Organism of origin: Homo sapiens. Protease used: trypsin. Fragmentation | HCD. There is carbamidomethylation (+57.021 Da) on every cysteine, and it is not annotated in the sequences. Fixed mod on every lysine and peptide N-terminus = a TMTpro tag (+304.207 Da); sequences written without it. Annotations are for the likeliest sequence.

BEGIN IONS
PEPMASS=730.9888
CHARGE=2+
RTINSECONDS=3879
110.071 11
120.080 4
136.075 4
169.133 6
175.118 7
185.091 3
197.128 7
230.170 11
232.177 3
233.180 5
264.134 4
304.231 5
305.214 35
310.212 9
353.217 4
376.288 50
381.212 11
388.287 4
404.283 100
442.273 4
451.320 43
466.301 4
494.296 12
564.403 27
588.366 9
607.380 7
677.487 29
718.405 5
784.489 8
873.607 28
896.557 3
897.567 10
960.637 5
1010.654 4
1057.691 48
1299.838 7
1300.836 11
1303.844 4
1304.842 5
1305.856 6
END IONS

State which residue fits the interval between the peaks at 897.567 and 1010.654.
Subtraction gives 113.087, which matches the residue mass of leucine or isoleucine (L/I) (113.084).

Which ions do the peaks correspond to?
y1 (451.320) | y2 (564.403) | y3 (677.487) | y5 (873.607) | y6 (960.637) | y7 (1057.691) | b1 (404.283) | b3 (588.366) | b5 (784.489) | b6 (897.567) | b7 (1010.654) | a1 (376.288) | int. PV-CO (169.133) | int. PS (185.091) | int. PV (197.128) | int. PVL (310.212) | int. PSPV (381.212) | int. PSPVL (494.296) | int. PSPVLI (607.380) | cleaved tag (305.214)

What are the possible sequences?
VPSPVLIK
Estimated confidence: very high, 99%

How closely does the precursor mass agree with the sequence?
The theoretical value, m/z 730.9884, yields a relative error of +0.5 ppm.